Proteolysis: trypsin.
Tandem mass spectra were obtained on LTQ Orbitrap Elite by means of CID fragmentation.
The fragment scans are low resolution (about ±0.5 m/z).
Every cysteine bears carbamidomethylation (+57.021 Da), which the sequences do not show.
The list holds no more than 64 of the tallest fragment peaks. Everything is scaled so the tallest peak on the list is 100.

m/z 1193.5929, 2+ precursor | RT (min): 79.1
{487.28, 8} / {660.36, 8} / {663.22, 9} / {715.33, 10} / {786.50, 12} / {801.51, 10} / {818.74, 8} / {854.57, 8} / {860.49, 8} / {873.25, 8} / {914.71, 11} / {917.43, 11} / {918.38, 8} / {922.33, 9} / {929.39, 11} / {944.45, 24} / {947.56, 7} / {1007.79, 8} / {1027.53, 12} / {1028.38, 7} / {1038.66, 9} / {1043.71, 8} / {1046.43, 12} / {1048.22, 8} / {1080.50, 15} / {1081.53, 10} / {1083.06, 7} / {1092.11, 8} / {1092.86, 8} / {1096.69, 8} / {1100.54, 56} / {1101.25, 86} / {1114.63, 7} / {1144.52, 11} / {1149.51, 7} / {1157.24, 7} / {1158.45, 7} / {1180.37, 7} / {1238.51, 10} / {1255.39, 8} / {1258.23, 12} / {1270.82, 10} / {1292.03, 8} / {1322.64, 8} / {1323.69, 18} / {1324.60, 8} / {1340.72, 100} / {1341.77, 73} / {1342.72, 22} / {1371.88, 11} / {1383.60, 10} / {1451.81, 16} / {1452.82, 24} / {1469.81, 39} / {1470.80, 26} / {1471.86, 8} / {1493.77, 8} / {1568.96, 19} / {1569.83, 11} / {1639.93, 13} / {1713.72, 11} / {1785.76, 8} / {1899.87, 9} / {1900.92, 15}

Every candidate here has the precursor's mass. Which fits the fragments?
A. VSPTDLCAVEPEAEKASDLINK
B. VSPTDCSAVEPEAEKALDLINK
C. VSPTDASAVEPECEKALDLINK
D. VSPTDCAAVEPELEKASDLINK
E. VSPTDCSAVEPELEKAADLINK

B, namely VSPTDCSAVEPEAEKALDLINK. Matched b and y ions by option: 5 for A, 18 for B, 9 for C, 6 for D and 15 for E.

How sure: 0.99
Fragment ions: y4 at 487.28; y6 at 715.33; y7 at 786.50; y8 at 914.71; y9 at 1043.71; y10 at 1114.63; y12 at 1340.72; y13 at 1469.81; y14 at 1568.96; y15 at 1639.93; y20++ at 1100.54; b6 at 660.36; b9 at 917.43; b10 at 1046.43; b18 at 1899.87; y10-H2O at 1096.69; y12-NH3 at 1323.69; y13-H2O at 1451.81; y13-NH3 at 1452.82; b9 M+1 at 918.38; y12-NH3 M+1 at 1324.60; y12 M+1 at 1341.77; y13 M+1 at 1470.80; y14 M+1 at 1569.83